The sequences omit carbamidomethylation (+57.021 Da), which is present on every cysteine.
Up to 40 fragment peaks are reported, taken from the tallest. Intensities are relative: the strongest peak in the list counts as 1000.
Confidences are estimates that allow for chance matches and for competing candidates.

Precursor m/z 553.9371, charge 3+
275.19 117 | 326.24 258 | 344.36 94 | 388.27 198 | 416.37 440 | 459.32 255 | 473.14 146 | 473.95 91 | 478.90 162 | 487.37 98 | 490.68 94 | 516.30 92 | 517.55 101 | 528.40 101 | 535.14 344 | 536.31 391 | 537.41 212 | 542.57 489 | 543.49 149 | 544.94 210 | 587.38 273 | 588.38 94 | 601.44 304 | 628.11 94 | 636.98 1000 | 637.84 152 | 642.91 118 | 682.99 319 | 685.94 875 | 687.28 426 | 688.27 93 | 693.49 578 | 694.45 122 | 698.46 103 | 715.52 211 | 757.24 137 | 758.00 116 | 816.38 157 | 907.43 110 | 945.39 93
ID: (fo)-CKQLEEEQQALQK, 0.75
Fragment ions:
275.19 117 <y2> | 326.24 258 <unknown> | 344.36 94 <b5^2> | 388.27 198 <y3> | 416.37 440 <unknown> | 459.32 255 <y4> | 473.14 146 <b7^2> | 473.95 91 <unknown> | 478.90 162 <unknown> | 487.37 98 <y8^2> | 490.68 94 <unknown> | 516.30 92 <unknown> | 517.55 101 <unknown> | 528.40 101 <b8-H2O^2> | 535.14 344 <unknown> | 536.31 391 <unknown> | 537.41 212 <unknown> | 542.57 489 <unknown> | 543.49 149 <unknown> | 544.94 210 <unknown> | 587.38 273 <y5> | 588.38 94 <y5 isotope> | 601.44 304 <b9^2> | 628.11 94 <unknown> | 636.98 1000 <b10^2> | 637.84 152 <unknown> | 642.91 118 <unknown> | 682.99 319 <unknown> | 685.94 875 <unknown> | 687.28 426 <b5> | 688.27 93 <b5 isotope> | 693.49 578 <b11^2> | 694.45 122 <unknown> | 698.46 103 <unknown> | 715.52 211 <y6> | 757.24 137 <b12^2> | 758.00 116 <unknown> | 816.38 157 <b6> | 907.43 110 <unknown> | 945.39 93 <b7>

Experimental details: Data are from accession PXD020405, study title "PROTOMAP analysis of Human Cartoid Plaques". In terms of species, the sample is from Homo sapiens. Recorded for this sample: material: carotid atherosclerotic plaque tissue; clinical group: carotid atherosclerosis; method: SDS-PAGE in-gel tryptic digest, label-free LC-MS/MS; fraction: gel band 14. The enzyme used for digestion was trypsin. Note that fragmentation was by CID. Fragment tolerance: 0.5 m/z.